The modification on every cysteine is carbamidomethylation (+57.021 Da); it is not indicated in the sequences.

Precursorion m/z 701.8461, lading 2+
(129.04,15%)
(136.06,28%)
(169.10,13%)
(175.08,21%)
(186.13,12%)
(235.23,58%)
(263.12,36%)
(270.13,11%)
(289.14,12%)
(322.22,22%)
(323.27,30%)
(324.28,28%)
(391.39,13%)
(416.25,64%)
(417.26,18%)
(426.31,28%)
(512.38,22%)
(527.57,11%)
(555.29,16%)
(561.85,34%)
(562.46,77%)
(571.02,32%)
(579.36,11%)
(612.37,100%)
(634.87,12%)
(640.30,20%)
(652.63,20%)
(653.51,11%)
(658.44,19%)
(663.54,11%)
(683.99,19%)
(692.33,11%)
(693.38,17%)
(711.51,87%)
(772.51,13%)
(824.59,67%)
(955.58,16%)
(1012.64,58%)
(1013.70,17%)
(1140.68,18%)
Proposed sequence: VYQGMIVGEHNR - 0.99
Modified residues: none
Chemical formula: C60H95N19O18S
Protein match: Large ribosomal subunit assembly factor BipA (typA, A0A1S1P7R4)
Location: 517-528
Observed mass: 1401.678 Da
Order not shown by the fragments: none
What each peak is:
612.37: y5
711.51: y6
824.59: y7
235.23: a2
1012.64: y9
263.12: b2
571.02: y10 2+
136.06: imm(Y)
426.31: y3
175.08: y1
652.63: y11 2+
1140.68: y10
1013.70: y9 isotope
955.58: y8
555.29: y4
391.39: b3
289.14: y2
579.36: b5
692.33: b6

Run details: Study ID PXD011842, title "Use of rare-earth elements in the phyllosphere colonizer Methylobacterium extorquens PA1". The sample comes from Methylorubrum extorquens PA1. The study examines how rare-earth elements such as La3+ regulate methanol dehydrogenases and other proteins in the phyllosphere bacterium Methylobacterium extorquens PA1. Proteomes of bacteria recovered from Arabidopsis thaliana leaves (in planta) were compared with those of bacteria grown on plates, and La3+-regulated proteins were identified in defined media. Sample details: strain: PA1; material: bacterial cells. Digestion of the proteins employed trypsin. Instrument = Orbitrap Fusion; fragmentation = HCD. Fragment tolerance: 0.5 m/z.